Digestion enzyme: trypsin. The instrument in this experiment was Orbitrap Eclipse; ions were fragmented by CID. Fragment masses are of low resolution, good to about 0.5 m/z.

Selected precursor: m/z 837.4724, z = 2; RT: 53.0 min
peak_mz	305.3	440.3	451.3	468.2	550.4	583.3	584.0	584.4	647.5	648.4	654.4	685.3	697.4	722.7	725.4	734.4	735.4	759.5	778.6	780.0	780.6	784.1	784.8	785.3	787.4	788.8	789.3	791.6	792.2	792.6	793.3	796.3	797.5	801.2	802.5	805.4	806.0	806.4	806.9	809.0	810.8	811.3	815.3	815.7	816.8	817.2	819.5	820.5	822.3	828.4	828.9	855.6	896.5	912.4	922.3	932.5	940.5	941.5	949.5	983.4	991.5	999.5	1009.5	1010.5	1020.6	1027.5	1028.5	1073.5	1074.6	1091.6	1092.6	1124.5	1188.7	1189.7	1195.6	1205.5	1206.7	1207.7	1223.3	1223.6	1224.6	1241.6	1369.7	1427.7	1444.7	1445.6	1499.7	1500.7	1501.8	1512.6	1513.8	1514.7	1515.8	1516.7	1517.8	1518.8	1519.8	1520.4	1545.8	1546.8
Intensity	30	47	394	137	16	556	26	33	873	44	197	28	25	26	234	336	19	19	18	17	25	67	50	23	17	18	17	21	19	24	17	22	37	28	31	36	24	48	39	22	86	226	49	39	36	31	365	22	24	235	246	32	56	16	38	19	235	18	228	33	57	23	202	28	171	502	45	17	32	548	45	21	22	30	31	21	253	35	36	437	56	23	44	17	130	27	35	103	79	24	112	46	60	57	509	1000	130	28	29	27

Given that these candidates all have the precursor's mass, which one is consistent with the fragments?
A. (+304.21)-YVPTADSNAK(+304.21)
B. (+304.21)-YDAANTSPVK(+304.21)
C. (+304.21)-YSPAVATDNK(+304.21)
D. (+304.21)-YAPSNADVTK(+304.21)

Best fit: B

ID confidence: 0.99
Marked peaks: 451.3 -> y1 | 550.4 -> y2 | 647.5 -> y3 | 734.4 -> y4 | 949.5 -> y6 | 1020.6 -> y7 | 1091.6 -> y8 | 1206.7 -> y9 | 468.2 -> b1 | 583.3 -> b2 | 654.4 -> b3 | 725.4 -> b4 | 940.5 -> b6 | 1027.5 -> b7 | 1124.5 -> b8 | 1223.6 -> b9 | 1074.6 -> y8-NH3 | 1188.7 -> y9-H2O | 1189.7 -> y9-NH3 | 822.3 -> b5-NH3 | 1009.5 -> b7-H2O | 1205.5 -> b9-H2O | 440.3 -> a1 | 697.4 -> a4 | 999.5 -> a7 | 828.4 -> precursor-H2O^2 | 648.4 -> y3+i | 735.4 -> y4+i | 941.5 -> b6+i | 1028.5 -> b7+i | 1092.6 -> y8+i | 1207.7 -> y9+i | 1224.6 -> b9+i